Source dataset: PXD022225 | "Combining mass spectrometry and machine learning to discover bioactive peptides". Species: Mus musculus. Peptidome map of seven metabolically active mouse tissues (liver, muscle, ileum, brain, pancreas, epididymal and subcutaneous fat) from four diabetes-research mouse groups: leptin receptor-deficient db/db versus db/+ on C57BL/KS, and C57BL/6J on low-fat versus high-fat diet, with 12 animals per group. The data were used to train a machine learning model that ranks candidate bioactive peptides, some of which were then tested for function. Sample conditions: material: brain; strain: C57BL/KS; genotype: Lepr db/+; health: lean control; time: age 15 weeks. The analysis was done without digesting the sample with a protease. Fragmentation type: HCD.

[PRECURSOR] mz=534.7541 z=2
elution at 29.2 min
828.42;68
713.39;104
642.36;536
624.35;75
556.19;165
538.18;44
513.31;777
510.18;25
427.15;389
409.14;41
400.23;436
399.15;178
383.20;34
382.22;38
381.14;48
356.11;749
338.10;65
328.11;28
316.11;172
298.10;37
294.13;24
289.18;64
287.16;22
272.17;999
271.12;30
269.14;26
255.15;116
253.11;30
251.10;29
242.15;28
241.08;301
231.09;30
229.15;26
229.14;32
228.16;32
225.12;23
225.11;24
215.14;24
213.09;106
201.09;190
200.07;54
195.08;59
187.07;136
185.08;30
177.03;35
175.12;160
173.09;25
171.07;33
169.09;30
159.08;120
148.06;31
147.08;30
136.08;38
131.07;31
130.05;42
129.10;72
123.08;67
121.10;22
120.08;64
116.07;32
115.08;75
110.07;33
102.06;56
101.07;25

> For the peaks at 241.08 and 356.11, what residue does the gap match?
The peaks are 115.03 apart, matching aspartate (D) with residue mass 115.03.

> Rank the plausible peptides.
1) [Gln->pyro-Glu]-QEDAELQPR (confidence 0.99)

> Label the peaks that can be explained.
101.07 immonium Q
102.06 immonium E
159.08 int. DA-CO
173.09 int. AE-CO
175.12 y1+
187.07 int. DA
201.09 int. AE
213.09 a2+
241.08 b2+
242.15 int. LQ
255.15 y2-NH3+
272.17 y2+
298.10 int. EDA-H2O
316.11 int. EDA
328.11 a3+
338.10 b3-H2O+
356.11 b3+
382.22 y3-H2O+
383.20 y3-NH3+
399.15 a4+
400.23 y3+
409.14 b4-H2O+
427.15 b4+
513.31 y4+
538.18 b5-H2O+
556.19 b5+
624.35 y5-H2O+
642.36 y5+
713.39 y6+
828.42 y7+

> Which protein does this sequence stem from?
Cocaine- and amphetamine-regulated transcript protein (Cartpt, P56388), residues 28 to 36.

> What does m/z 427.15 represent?
The peak at m/z 427.15 is the ion b4+, which here means the first 4 residues (QEDA), charge 1+.

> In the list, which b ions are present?
b2, b3, b4 and b5.

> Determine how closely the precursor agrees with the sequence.
m/z calculated: 534.7515. Resulting error: +5.0 ppm.